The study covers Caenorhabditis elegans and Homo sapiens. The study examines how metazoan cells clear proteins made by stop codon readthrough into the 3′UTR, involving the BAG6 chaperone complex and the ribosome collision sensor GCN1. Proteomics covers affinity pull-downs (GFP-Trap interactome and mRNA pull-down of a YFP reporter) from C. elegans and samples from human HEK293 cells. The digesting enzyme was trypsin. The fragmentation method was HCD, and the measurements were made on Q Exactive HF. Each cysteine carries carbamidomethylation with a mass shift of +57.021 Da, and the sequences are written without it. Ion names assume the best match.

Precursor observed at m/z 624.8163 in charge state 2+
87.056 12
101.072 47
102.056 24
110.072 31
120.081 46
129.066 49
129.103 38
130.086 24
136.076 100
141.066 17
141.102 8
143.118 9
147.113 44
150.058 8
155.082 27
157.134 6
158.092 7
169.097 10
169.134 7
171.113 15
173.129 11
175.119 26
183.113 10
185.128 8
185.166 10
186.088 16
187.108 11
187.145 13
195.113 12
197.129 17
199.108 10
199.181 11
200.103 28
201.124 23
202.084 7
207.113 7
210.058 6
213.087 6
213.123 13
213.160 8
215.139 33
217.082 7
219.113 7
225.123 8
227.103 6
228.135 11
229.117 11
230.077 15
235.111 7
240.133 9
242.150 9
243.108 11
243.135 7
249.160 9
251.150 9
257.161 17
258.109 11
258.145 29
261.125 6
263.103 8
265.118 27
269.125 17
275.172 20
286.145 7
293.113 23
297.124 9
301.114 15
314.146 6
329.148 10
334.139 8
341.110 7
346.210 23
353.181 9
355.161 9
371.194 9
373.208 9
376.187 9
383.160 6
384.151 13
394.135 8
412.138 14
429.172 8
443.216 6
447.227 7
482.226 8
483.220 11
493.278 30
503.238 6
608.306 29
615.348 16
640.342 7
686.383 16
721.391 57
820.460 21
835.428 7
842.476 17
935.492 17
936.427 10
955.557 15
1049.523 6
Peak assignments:
y6: 721.391
b2: 129.066
a2: 101.072
immonium F: 120.081
y1: 147.113
y1-H2O: 129.103
y4: 493.278
y5: 608.306
y2-NH3: 258.145
b3: 200.103
y1-NH3: 130.086
y3: 346.210
y7: 820.460
y2: 275.172
y2-H2O: 257.161
y8: 935.492
internal AND: 301.114
immonium N: 87.056
internal GAN: 243.108
internal NDV: 329.148
b4-NH3: 297.124
internal LDF: 376.187
b5: 429.172
internal DFA: 334.139
internal LDFA: 447.227
y9: 1049.523
b4: 314.146
internal DVLD: 443.216
Top hit: AGANDVLDFAQK, 99%
Modified residues: none; Chemical formula: C54H85N15O19; Calculated mass: 1247.6146 Da; Matched intensity: 40%; Bond coverage: 10 of 11; Measured neutral mass: 1247.618 Da